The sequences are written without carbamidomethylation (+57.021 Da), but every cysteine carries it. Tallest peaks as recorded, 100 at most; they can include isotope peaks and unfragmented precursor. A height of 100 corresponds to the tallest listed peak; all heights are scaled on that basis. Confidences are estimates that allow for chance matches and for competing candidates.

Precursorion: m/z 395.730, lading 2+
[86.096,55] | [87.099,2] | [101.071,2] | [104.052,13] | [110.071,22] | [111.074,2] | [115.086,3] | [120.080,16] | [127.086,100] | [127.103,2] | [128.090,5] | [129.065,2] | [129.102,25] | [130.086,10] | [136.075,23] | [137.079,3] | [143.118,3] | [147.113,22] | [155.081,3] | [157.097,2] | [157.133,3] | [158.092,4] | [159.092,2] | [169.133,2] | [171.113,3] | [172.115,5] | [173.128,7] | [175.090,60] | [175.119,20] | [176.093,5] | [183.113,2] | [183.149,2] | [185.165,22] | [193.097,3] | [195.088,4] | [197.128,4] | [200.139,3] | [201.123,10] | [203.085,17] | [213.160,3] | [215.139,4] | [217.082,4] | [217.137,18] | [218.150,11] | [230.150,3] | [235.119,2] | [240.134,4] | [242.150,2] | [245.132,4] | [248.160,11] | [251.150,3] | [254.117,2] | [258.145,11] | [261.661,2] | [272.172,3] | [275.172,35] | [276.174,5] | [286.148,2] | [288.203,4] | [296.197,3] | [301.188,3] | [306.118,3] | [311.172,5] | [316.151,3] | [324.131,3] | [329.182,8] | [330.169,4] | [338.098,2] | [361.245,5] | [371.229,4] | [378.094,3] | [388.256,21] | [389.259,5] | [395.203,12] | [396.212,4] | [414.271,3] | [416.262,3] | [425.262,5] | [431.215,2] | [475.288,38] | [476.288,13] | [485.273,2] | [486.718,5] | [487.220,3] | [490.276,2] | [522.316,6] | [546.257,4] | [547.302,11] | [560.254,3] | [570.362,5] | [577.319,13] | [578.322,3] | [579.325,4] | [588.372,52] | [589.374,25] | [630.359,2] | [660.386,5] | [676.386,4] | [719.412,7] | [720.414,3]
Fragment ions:
- y1 +K, 147.113
- y2 +A, 218.150
- y3 +G, 275.172
- y4 +L, 388.256
- y5 +S, 475.288
- y6 +L, 588.372
- y7 +M, 719.412
- b2 +AM, 203.085
- y1-H2O, 129.102
- y1-NH3, 130.086
- y2-H2O, 200.139
- y2-NH3, 201.123
- y3-NH3, 258.145
- y4-NH3, 371.229
- y6-H2O, 570.362
- a2, 175.090
- internal GA-CO, 101.071
- internal GA, 129.065
- internal LG-CO, 143.118
- internal LG, 171.113
- internal ML-CO, 217.137
- internal LGA, 242.150
- internal ML, 245.132
- internal SLGA, 329.182
- L/I immonium, 86.096
- M immonium, 104.052
- L/I immonium iso1, 87.099
- a2 iso1, 176.093
- y3 iso1, 276.174
- y4 iso1, 389.259
- y5 iso1, 476.288
- y6 iso1, 589.374
- y7 iso1, 720.414
Peptide: AMLSLGAK (0.99)
Mods: none; Molecular formula: C34H63N9O10S; Intensity explained: 53%; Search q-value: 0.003; Peptide ends: one end was not made by the enzyme; Stretches of unproven order: none

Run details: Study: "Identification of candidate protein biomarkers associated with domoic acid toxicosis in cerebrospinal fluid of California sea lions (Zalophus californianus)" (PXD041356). Taxon: Zalophus californianus. Conditions of this sample: material: cerebrospinal fluid; setting: stranded animals in rehabilitation, collected post-mortem. The protein sample was treated with trypsin for digestion. Acquired on Orbitrap Fusion Lumos.